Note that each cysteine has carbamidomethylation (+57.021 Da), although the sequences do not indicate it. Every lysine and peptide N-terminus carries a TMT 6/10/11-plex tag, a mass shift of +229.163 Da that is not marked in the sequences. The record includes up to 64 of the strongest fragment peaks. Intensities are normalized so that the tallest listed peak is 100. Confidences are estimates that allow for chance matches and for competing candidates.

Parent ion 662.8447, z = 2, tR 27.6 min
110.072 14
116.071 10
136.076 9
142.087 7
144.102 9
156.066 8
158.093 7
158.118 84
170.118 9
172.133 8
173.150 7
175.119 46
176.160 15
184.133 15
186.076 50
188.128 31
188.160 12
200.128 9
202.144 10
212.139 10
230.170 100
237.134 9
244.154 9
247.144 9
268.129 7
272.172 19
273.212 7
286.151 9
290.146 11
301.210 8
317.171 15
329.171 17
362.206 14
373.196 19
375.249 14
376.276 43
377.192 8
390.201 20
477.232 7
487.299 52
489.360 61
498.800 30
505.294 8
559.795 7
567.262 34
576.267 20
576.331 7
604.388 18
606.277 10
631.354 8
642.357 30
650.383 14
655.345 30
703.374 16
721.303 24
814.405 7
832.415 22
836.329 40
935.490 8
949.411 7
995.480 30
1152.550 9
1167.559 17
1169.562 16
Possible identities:
- CSEDDLK, 0.99
Modifications: only the fixed ones | Error: +0.2 ppm | Share of listed intensity explained: 28% | Bonds covered: 6 of 6 | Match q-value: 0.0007 | Protein: RNA-binding protein 28 (Rbm28, Q8CGC6) | Protein positions: 125-131 | Measured neutral mass: 1323.675 Da
Peak assignments:
ion	m/z
tag ion	230.170
y2	489.360
y1	376.276
b5	836.329
b4	721.303
b1	390.201
y3	604.388
a1	362.206
b3	606.277
y6	935.490
b2	477.232
b6	949.411

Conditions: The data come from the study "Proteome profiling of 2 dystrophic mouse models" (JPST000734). Sample species: Mus musculus. Conditions of this sample: strain: C57BL/6 background; material: tibialis anterior muscle; health: mixed: healthy and Duchenne muscular dystrophy models; time: 16 weeks of age; multiplexed genotypes: wild type, mdx, mdx52 (3 mice each); fraction: IEF fraction 20. Digestion was done with trypsin. Instrument: Q Exactive; fragmentation: HCD.